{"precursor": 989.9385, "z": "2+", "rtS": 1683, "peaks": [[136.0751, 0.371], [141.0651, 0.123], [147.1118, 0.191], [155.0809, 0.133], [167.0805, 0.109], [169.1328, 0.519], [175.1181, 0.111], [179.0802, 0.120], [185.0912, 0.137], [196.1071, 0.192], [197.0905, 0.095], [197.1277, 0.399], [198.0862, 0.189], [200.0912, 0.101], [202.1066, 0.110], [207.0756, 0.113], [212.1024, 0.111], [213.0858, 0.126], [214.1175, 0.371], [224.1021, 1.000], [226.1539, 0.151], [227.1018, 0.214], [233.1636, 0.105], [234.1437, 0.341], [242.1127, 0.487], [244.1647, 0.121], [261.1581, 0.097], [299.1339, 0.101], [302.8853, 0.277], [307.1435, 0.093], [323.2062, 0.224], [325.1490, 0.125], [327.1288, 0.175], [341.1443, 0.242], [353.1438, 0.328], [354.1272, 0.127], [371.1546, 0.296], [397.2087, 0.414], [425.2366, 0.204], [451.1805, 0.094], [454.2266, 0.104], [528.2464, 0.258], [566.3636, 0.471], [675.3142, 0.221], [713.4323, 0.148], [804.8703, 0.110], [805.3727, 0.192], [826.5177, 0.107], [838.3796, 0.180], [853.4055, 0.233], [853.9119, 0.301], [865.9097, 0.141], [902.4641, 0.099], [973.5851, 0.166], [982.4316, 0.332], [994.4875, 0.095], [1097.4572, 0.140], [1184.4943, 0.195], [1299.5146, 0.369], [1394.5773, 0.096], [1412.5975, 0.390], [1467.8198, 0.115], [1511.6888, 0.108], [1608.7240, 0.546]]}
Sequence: [Delta:H(2)C(2)]-NTEPVLDSDGSYFMYSK
Estimated confidence: likely
Neutral mass: 1977.862 Da
Peak identities:
immonium Y 136.0751
b1 141.0651
y1 147.1118
int. PV-28 169.1328
int. PV 197.1277
a2 214.1175
b2-18 224.1021
int. EP 227.1018
y2 234.1437
b2 242.1127
b3-18 353.1438
b3-17 354.1272
b3 371.1546
y3 397.2087
int. PVLD 425.2366
b4-17 451.1805
y4 528.2464
y5 675.3142
y14^2 804.8703
y14^2 13C 805.3727
y6 838.3796
y8 982.4316
y9 1097.4572
y10 1184.4943
y11 1299.5146
y12-18 1394.5773
y12 1412.5975
y14 1608.7240

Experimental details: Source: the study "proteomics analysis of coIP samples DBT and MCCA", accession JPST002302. Sample from Mus musculus. Sample details: genotype: wild type; treatment: anti-MCCA antibody pull-down. The protein sample was treated with trypsin for digestion. Instrument: Q Exactive; fragmentation: HCD.